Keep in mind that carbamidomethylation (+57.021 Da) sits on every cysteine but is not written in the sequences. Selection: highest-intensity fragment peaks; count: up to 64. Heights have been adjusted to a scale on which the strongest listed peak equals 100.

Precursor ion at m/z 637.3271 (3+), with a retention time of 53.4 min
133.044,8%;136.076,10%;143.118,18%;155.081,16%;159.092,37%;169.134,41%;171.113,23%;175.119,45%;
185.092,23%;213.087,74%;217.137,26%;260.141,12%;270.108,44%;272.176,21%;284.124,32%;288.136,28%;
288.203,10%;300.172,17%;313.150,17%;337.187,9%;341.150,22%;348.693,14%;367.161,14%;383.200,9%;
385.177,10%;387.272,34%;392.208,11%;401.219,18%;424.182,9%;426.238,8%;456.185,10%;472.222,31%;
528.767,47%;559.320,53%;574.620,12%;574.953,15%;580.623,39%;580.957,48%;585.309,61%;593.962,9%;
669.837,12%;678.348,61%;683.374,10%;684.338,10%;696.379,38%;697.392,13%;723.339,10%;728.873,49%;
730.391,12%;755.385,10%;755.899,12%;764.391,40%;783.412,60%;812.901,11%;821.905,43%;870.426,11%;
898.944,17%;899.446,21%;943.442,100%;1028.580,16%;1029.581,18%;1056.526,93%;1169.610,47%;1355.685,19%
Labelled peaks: 133.044 = Imm-C(cam); 143.118 = a2; 155.081 = int. GP; 159.092 = Imm-W; 171.113 = b2; 175.119 = y1; 185.092 = int. PD-CO; 213.087 = int. PD; 260.141 = int. TW-CO; 270.108 = int. GPD; 272.176 = int. WL-CO; 284.124 = int. PDA; 288.136 = int. TW; 288.203 = y2; 300.172 = int. WL; 348.693 = y6²⁺; 387.272 = y3; 392.208 = y7²⁺; 401.219 = int. TWL; 472.222 = y8²⁺; 528.767 = y9²⁺; 559.320 = y5; 580.623 = y15³⁺; 580.957 = y15³⁺ 13C; 585.309 = y10²⁺; 669.837 = y11-NH3²⁺; 678.348 = y11²⁺; 684.338 = int. PDATWL; 696.379 = y6; 728.873 = y12²⁺; 755.385 = y13-H2O²⁺; 764.391 = y13²⁺; 783.412 = y7; 812.901 = y14-H2O²⁺; 821.905 = y14²⁺; 870.426 = y15²⁺; 898.944 = y16²⁺; 899.446 = y16²⁺ 13C; 943.442 = y8; 1056.526 = y9; 1169.610 = y10; 1355.685 = y11
Shortlist:
#1 LGPDATWLLCSHGDVIR - 99%
Formula: C84H132N24O25S
Calculated mass: 1908.9516 Da
Precursor mass error: +4.1 ppm
Matched intensity: 82%
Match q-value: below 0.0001
From protein: Phosphatase (FRAAL2854, Q0RLV6)
Position in protein: 149-165
Protein's organism: Frankia alni
Measured neutral mass: 1908.959 Da

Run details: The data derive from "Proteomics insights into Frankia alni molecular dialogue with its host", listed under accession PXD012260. Organism(s): Frankia alni ACN14a. Conditions of this sample: strain: ACN14a. The protease used was trypsin. Spectra were acquired on Q Exactive.